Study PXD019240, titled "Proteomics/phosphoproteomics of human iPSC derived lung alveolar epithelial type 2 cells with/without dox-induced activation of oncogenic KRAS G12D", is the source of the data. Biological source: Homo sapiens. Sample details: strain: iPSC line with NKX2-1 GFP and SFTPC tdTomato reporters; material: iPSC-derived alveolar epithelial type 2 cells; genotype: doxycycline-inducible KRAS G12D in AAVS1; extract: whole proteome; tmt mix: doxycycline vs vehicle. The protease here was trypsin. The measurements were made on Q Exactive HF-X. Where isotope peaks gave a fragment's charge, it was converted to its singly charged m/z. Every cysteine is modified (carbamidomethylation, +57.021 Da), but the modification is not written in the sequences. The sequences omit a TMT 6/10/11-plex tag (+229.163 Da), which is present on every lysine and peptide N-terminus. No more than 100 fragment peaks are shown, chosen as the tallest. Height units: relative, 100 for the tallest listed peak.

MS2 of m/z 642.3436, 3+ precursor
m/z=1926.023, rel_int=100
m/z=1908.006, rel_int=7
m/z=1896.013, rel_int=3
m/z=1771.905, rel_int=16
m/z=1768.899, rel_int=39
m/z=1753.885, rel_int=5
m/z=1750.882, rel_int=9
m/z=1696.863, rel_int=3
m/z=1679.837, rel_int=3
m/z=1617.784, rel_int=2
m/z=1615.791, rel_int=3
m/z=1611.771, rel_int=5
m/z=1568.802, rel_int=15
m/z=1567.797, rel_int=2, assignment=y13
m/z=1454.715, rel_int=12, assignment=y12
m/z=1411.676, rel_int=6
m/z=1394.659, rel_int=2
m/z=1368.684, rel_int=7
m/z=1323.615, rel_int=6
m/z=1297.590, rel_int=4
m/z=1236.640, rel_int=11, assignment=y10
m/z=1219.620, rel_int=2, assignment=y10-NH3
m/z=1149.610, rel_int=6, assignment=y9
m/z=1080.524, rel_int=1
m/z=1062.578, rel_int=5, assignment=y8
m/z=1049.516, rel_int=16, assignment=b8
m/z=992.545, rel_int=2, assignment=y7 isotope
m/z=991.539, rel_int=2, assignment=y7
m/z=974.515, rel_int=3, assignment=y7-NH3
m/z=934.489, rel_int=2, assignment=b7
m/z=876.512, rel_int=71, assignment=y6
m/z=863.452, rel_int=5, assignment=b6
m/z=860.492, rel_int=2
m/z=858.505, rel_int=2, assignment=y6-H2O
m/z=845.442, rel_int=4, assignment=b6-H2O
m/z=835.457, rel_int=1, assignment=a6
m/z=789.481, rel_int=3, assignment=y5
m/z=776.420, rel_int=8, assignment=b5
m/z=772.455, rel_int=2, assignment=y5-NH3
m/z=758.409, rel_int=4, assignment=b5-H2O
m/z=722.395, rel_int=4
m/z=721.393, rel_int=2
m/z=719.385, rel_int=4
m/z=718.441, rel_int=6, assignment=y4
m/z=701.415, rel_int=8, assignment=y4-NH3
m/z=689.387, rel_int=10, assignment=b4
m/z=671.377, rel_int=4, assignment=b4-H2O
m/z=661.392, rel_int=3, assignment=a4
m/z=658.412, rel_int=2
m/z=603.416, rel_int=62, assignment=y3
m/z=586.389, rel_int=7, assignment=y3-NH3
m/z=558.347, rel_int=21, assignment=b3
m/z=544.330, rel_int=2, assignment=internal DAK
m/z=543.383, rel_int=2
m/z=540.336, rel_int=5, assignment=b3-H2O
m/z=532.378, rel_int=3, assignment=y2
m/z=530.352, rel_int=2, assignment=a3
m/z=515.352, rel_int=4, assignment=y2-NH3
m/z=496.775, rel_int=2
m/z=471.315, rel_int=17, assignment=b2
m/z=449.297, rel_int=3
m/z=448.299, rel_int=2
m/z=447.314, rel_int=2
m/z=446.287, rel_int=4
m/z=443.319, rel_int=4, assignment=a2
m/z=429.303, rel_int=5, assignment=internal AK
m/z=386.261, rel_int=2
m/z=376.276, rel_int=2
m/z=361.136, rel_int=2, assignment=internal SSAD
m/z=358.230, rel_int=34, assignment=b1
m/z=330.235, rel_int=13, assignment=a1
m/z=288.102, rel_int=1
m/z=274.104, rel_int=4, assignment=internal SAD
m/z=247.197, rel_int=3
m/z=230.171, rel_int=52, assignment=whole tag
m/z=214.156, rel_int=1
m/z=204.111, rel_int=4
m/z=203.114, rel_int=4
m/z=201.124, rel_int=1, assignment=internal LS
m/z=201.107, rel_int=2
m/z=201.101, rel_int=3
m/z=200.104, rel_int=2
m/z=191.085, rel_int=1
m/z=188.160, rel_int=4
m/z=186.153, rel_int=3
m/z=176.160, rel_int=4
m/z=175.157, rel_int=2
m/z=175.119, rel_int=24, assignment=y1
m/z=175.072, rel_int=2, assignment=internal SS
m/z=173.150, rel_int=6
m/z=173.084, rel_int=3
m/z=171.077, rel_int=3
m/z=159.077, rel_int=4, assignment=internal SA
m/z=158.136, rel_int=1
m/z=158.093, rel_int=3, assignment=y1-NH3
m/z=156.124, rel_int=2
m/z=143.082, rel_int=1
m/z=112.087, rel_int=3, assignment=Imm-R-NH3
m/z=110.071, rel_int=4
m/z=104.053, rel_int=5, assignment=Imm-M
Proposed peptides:
- QLSMSSADSADAKR, probability 0.99
Mods: only the fixed ones; Elemental formula: C73[13C]8H139N21[15N]2O28S; Theoretical neutral mass: 1924.0090 Da; Mass error: +0.0 ppm; Backbone bonds with an ion: 13 of 13; Protein match: Protein PRRC2B (PRRC2B, Q5JSZ5); Protein positions: 414-427; Protein's organism: Homo sapiens; Measured neutral mass: 1924.009 Da; Order not fixed by the main ion series: none